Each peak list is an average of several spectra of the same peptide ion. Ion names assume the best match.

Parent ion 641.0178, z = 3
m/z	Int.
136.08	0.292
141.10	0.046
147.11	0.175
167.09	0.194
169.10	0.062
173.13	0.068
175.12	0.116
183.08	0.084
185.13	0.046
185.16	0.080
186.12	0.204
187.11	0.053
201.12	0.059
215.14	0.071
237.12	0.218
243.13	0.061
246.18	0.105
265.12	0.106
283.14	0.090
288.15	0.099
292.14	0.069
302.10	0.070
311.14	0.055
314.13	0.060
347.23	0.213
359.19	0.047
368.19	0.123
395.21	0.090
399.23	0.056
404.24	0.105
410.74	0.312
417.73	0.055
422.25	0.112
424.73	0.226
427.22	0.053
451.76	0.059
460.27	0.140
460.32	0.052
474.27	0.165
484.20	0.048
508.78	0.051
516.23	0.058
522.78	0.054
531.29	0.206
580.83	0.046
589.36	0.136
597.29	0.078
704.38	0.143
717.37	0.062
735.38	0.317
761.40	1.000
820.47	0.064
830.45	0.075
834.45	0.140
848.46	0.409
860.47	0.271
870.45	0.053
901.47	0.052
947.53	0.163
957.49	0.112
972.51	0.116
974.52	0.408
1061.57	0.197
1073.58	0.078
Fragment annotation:
ion	m/z
y_7	761.40
b_7	848.46
y_9	974.52
b_6	735.38
y_8	860.47
b_7++	424.73
y_3	347.23
b_9++	531.29
b_9	1061.57
y_1	147.11
b_8++	474.27
b_8	947.53
y_6	704.38
y_5	589.36
b_6++	368.19
y_9-NH3	957.49
b_3	422.25
b_3-H2O	404.24
y_2	246.18
y_10	1073.58
b_7-H2O	830.45
internal IT	215.14
internal GDE	302.10
internal TV-CO	173.13
a_7	820.47
b_6-H2O	717.37
internal EI	243.13
internal PSE	314.13
internal TV	201.12
b_9-NH3++	522.78
internal PSEI	427.22
b_6-H2O++	359.19
b_10++	580.83
Leading candidate: [Carbamidomethyl]-VKHPSEIVNVGDEITVK
Conf.: 0.45
Other contenders: VKH[Carbamidomethyl]PSEIVNVGDEITVK (confidence 0.45); VK[Carbamidomethyl]HPSEIVNVGDEITVK (confidence 0.10)
Source protein: Small ribosomal subunit protein bS1 (rpsA, P0AG67)
Residues: 228-244
Taxon: Escherichia coli

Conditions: The sample originates from Escherichia coli. Fragmentation = HCD.